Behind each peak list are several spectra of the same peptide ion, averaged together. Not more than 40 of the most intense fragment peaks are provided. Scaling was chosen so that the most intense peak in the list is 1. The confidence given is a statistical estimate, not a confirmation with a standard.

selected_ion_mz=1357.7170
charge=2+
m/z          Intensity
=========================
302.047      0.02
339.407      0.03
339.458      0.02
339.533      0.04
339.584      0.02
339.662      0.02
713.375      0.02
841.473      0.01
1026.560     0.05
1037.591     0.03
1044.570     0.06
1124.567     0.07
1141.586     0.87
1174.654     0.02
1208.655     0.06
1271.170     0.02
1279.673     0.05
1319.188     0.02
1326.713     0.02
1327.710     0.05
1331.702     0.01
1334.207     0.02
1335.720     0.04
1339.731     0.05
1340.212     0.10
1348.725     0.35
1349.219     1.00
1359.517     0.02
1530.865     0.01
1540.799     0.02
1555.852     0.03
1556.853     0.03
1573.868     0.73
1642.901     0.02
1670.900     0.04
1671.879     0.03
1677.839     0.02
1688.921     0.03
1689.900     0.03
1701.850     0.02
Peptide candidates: {"RNMINVALNN(deam)GTLQHPVKGVHTGSR": "90%"}
PTMs: deamidation on N10
Molecular formula: C114H192N40O35S
Monoisotopic mass: 2713.4194 Da
Explained intensity: 82%
Species: Escherichia coli
Residues whose order the peaks leave open: N2-N9, G11-Q14, P16-V17, G19-R25
Peak labels:
713.375	y7
841.473	y8
1037.591	y10
1174.654	y11
1573.868	y15
1279.673	y24++
1026.560	b9
1141.586	b10
1540.799	b14
1555.852	y15-H2O
1556.853	y15-NH3
1670.900	y16-H2O
1671.879	y16-NH3
1271.170	y24-NH3++
1124.567	b10-NH3
1348.725	p-H2O++
1349.219	p-NH3++

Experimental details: The sample material stems from Escherichia coli. Precursor fragmentation: HCD.